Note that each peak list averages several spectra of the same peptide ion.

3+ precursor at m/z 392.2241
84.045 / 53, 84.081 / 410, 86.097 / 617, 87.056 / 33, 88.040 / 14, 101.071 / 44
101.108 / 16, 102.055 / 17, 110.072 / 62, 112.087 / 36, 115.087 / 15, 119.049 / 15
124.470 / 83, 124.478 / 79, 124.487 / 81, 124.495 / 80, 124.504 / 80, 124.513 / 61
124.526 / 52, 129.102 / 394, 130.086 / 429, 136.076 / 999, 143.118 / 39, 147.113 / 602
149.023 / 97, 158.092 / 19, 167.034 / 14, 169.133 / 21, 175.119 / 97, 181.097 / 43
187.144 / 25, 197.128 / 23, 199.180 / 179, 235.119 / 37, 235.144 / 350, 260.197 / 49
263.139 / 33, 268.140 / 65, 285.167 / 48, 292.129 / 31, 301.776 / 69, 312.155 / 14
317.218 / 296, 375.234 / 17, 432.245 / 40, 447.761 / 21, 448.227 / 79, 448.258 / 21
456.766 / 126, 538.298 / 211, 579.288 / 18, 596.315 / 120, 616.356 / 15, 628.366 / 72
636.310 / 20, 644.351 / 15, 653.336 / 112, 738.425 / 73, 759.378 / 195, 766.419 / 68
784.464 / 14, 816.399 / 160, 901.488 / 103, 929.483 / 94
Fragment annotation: 147.113 [y1 +K] | 260.197 [y2 +L] | 317.218 [y3 +G] | 432.245 [y4 +D] | 628.366 [y6 +PV] | 784.464 [y7 +R] | 456.766 [y8^2 +Q] | 538.298 [y9^2 +Y] | 263.139 [b2 +VY] | 644.351 [b5 +QRP] | 129.102 [y1-H2O] | 130.086 [y1-NH3] | 447.761 [y8-H2O^2] | 235.144 [a2] | 616.356 [a5] | 169.133 [int PV-CO] | 197.128 [int PV] | 285.167 [int QR] | 292.129 [int YQ] | 312.155 [int PVD] | 448.227 [int YQR] | 84.045 [imm(Q-NH3)] | 84.081 [imm(K-NH3)] | 86.097 [imm(L/I)] | 88.040 [imm(D)] | 101.071 [imm(Q)] | 101.108 [imm(K)] | 112.087 [imm(R-NH3)] | 136.076 [imm(Y)] | 448.258 [y8-H2O^2 iso1]
Top candidate: VYQRPVDGLK (99%)
Mods: none; Chemical formula: C53H87N15O15; Monoisotopic mass: 1173.6506 Da; Share of listed intensity explained: 69%; Order taken from the database: none

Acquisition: The biological material was derived from Escherichia coli. The data were collected using HCD fragmentation.